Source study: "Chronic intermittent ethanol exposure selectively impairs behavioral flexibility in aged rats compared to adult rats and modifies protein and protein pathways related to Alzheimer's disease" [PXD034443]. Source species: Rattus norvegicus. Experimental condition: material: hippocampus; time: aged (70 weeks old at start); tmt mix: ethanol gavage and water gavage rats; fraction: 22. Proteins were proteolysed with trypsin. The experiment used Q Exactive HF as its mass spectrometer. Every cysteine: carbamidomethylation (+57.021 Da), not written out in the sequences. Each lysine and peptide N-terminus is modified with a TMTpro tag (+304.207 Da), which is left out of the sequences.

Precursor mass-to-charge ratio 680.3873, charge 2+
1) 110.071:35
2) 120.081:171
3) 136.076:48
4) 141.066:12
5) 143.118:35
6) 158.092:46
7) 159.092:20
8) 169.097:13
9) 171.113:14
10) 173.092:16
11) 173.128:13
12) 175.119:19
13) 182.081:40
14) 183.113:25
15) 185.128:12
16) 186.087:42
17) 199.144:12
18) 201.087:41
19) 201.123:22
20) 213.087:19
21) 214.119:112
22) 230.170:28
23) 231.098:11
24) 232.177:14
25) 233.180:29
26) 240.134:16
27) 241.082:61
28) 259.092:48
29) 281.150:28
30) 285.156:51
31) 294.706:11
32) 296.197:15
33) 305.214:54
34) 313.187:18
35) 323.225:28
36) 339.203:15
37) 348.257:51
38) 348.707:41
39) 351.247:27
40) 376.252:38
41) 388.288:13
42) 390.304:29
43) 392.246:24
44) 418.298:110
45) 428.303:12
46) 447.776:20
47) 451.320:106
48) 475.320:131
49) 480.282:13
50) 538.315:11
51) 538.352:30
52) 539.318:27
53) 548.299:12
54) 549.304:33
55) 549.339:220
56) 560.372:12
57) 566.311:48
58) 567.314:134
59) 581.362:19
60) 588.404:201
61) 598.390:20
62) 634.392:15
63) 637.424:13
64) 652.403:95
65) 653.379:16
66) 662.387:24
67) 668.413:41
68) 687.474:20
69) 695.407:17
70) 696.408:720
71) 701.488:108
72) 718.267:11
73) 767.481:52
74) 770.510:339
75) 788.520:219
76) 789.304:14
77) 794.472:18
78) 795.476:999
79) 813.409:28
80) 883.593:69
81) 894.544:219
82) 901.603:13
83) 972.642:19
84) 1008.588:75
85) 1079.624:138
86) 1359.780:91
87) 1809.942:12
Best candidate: IMFVVNAVY (prob. 0.99)
Chemical formula: C59[13C]7H103N11[15N]2O15S; Calculated mass: 1358.7593 Da; Mass error: +0.6 ppm; Explained intensity: 55%; Cleavage: one end was not made by the enzyme; Residues whose order the peaks leave open: none
Labelled peaks:
795.476  b4
696.408  b3
549.339  b2
894.544  b5
120.081  imm(F)
1079.624  b7
214.119  VN internal
418.298  b1
1008.588  b6
305.214  cleaved tag
767.481  a4
285.156  VNA internal
136.076  imm(Y)
158.092  NA-CO internal
186.087  NA internal
668.413  a3
182.081  y1
143.118  AV-CO internal
390.304  a1
281.150  y2
313.187  VVN internal
171.113  AV internal
199.144  VV internal